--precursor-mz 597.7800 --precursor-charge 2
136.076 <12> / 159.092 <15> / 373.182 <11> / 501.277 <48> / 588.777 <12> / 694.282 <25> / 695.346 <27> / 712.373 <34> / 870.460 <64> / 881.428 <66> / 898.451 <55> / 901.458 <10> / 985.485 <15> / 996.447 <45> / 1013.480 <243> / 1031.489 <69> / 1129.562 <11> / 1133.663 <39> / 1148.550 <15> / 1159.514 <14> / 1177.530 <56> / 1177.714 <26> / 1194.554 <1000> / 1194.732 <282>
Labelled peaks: 694.28 y5, 373.18 b3 +RSE, 501.28 b4 +K, 712.37 b6 +PN, 898.45 b7 +W, 1013.48 b8 +D, 695.35 b6-NH3, 881.43 b7-NH3, 996.45 b8-NH3, 870.46 a7, 985.49 a8, 588.78 prec-H2O++, 1194.55 prec, 136.08 Y immonium, 159.09 W immonium
Peptide: RSEKPNWDY (99%)
PTMs: none
Cleavages seen: 5 of 8
Organism: Homo sapiens
Observed mass: 1193.545 Da

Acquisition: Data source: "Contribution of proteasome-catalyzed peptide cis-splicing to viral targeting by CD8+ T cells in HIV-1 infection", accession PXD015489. Derived from Homo sapiens. Keep in mind that nobody digested this sample with a protease before measuring it. The mass spectrometer used for acquisition was Orbitrap Fusion Lumos.